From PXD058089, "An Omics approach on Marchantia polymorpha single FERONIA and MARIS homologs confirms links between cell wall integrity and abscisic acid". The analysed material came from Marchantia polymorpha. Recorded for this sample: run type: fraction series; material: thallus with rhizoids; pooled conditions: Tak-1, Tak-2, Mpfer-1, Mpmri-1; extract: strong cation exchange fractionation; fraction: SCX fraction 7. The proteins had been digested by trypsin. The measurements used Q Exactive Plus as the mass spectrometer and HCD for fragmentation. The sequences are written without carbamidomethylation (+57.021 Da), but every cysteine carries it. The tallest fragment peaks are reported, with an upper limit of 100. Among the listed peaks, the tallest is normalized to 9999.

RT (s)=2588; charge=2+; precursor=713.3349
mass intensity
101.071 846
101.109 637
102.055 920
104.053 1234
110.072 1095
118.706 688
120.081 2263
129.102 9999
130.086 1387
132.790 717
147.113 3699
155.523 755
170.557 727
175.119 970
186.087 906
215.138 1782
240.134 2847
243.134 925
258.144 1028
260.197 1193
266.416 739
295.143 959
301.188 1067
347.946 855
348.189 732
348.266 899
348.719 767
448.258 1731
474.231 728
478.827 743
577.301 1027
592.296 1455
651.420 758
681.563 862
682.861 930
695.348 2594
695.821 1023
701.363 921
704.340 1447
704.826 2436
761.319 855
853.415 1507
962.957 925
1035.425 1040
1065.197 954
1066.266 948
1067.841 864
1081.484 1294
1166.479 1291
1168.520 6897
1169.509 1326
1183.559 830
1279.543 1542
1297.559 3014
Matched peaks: 101.109 is a1, 102.055 is imm E, 104.053 is imm M, 120.081 is imm F, 129.102 is y1-H2O, 130.086 is y1-NH3, 147.113 is y1, 240.134 is b2-H2O, 258.144 is b2, 260.197 is y2, 448.258 is y4, 577.301 is y5, 704.340 is precursor-H2O^2+, 704.826 is precursor-NH3^2+, 853.415 is y7, 1035.425 is b10, 1081.484 is y10, 1166.479 is b11, 1168.520 is y11, 1279.543 is b12, 1297.559 is y12
Top candidate: KESGGNFEEGMLK
How sure: very high
PTMs: none
Chemical formula: C60H96N16O22S
Precursor error: -3.7 ppm
Matched intensity: 60%
Bond coverage: 9 of 12
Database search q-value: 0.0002
From protein: magnesium chelatase (AXG93_2210s1010, A0A176VWT1)
Taxon: Marchantia polymorpha
Order not fixed by the main ion series: G4-N6, F7-E8